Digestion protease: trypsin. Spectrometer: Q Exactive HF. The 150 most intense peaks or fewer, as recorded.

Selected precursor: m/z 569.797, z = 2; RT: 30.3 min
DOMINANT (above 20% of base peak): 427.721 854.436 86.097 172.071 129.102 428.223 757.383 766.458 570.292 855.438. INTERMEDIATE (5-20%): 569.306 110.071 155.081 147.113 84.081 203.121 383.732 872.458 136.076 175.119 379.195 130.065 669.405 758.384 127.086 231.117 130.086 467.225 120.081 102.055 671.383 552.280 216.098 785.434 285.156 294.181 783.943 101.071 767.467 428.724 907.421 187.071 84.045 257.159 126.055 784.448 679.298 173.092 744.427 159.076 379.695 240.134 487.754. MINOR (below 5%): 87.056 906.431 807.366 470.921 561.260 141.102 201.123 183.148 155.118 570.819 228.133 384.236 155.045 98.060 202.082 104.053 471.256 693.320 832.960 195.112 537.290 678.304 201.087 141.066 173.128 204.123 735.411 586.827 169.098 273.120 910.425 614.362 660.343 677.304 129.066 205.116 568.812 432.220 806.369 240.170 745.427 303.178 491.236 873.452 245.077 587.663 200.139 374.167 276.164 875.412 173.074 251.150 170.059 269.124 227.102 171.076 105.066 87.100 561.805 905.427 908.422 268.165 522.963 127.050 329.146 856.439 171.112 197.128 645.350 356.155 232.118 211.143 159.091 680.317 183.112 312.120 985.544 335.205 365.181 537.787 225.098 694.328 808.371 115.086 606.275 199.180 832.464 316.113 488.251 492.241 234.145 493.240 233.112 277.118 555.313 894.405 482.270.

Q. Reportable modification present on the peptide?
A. Modifications to report: none.

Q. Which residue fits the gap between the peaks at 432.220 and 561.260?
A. The spacing of 129.040 matches glutamate (E), whose residue mass is 129.043.

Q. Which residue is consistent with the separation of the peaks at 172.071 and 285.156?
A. It works out to 113.085, which fits leucine or isoleucine (L/I) (residue mass 113.084).

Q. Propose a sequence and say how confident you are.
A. GNLPPVEEGAR - 99%

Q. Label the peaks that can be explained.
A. 84.045 immonium E-H2O, 86.097 immonium L/I, 87.056 immonium N, 87.100 immonium L/I 13C, 102.055 immonium E, 155.045 b2-NH3+, 172.071 b2+, 173.074 b2+ 13C, 175.119 y1+, 257.159 a3+, 285.156 b3+, 294.181 PPV internal, 303.178 y3+, 316.113 EEG internal, 365.181 b4-NH3+, 379.195 y7++, 379.695 y7++ 13C, 427.721 y8++, 428.223 y8++ 13C, 428.724 y8++ 13C2, 432.220 y4+, 561.260 y5+, 757.383 y7+, 758.384 y7+ 13C, 854.436 y8+, 855.438 y8+ 13C, 856.439 y8+ 13C2

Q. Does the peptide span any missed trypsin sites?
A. None.